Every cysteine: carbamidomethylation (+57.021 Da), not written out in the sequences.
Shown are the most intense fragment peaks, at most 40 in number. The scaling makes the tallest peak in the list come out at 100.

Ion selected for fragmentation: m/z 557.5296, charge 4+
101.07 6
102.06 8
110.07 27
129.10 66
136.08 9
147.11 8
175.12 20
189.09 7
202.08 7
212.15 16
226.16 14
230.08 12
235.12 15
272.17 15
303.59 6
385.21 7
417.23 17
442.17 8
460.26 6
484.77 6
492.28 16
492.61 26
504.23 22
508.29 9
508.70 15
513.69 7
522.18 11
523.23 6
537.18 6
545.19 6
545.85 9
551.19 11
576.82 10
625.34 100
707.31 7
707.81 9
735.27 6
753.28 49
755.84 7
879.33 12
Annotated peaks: 175.12 (y1) | 272.17 (y7+++) | 508.29 (y9++) | 576.82 (y10++) | 625.34 (y11++) | 417.23 (y11+++) | 492.28 (y13+++) | 753.28 (b7) | 707.31 (b13++) | 735.27 (b7-H2O) | 189.09 (internal ST) | 202.08 (internal SN) | 226.16 (internal PK) | 235.12 (internal PH) | 460.26 (internal PKPH) | 101.07 (immonium Q) | 110.07 (immonium H) | 492.61 (y13+++ M+1) | 707.81 (b13++ M+1)
Top candidate: [Gln->pyro-Glu]-QSSQHSDPKPHSNRPSTVVR [probable]
Modified residues: cyclisation to pyroglutamate on the N-terminus | Precursor error: +0.1 ppm | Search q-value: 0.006 | Observed mass: 2226.089 Da

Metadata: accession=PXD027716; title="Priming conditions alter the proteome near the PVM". The origin of the sample is Mus musculus. Experimental condition: strain: T. gondii ME49 expressing GFP and luciferase; material: bone marrow-derived dendritic cells; treatment: Toxoplasma gondii infection; time: 2 h post-infection. Proteolysis: trypsin. Instrument and fragmentation method: Q Exactive HF, HCD.